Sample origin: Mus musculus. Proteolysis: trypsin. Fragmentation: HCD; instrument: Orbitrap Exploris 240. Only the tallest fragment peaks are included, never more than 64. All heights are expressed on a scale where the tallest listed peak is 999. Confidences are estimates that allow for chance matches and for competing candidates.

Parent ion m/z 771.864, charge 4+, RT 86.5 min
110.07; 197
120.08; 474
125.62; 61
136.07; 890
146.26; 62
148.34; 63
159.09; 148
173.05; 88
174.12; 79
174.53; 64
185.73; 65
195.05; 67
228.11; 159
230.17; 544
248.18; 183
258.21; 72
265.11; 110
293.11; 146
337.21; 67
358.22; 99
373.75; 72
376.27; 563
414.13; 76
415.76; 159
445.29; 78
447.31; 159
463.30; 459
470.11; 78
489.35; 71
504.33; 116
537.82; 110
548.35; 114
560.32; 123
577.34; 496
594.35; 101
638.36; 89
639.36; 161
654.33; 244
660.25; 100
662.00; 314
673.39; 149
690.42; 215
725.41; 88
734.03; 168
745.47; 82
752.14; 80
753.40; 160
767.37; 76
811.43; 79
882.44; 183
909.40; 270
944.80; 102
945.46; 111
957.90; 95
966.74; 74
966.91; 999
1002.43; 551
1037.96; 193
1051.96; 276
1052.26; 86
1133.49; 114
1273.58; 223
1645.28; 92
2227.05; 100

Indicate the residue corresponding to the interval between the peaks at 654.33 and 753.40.
Observed difference: 99.07. Matching residue: valine (V). Residue mass: 99.07.

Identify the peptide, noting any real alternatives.
[+229.1629]-GYGFVEFEDSRDADDAVYELNSK[+229.1629]
P(correct): 0.99

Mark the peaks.
120.08 -> imm F | 136.07 -> imm Y | 230.17 -> whole tag | 265.11 -> internal YE-CO | 293.11 -> internal YE | 376.27 -> y1 | 445.29 -> y2-H2O | 463.30 -> y2 | 560.32 -> y3-NH3 | 577.34 -> y3 | 654.33 -> b4 | 673.39 -> y4-NH3 | 690.42 -> y4 | 725.41 -> a5 | 753.40 -> b5 | 882.44 -> b6 | 909.40 -> b14++ | 957.90 -> b15-H2O++ | 966.91 -> b15++ | 1002.43 -> b16++ | 1051.96 -> b17++ | 1133.49 -> b18++ | 1273.58 -> b9

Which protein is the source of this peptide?
Serine/arginine-rich splicing factor 6 (Srsf6, Q3TWW8), residues 36 to 58.

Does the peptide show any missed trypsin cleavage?
missed=1; after R11.

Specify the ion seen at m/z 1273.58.
The peak at m/z 1273.58 is the ion b9, which here means the first 9 residues (GYGFVEFED), charge 1+.

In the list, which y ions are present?
y1, y2, y3 and y4.